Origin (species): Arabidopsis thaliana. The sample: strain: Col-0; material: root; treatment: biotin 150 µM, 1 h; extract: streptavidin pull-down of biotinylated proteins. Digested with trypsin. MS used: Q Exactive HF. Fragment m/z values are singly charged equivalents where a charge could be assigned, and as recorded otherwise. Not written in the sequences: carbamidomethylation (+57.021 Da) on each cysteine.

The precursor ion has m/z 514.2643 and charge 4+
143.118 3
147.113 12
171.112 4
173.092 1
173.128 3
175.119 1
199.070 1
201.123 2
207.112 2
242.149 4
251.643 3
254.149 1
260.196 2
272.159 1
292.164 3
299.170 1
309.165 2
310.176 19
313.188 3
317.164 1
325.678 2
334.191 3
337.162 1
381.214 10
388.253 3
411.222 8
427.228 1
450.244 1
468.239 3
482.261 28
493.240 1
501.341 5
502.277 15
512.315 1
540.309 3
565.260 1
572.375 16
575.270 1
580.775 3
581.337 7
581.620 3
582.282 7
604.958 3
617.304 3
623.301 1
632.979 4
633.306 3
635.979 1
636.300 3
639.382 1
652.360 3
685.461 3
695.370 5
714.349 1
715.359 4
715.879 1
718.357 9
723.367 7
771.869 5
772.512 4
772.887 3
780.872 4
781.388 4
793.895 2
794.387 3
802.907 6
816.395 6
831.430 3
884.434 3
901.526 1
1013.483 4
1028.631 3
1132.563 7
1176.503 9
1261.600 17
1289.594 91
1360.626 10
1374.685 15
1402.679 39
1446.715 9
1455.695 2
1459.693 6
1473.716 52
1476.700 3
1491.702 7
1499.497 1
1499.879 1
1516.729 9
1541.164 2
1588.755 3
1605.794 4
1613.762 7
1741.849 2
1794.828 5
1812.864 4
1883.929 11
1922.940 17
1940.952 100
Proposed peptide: none found
Neutral mass: 2053.028 Da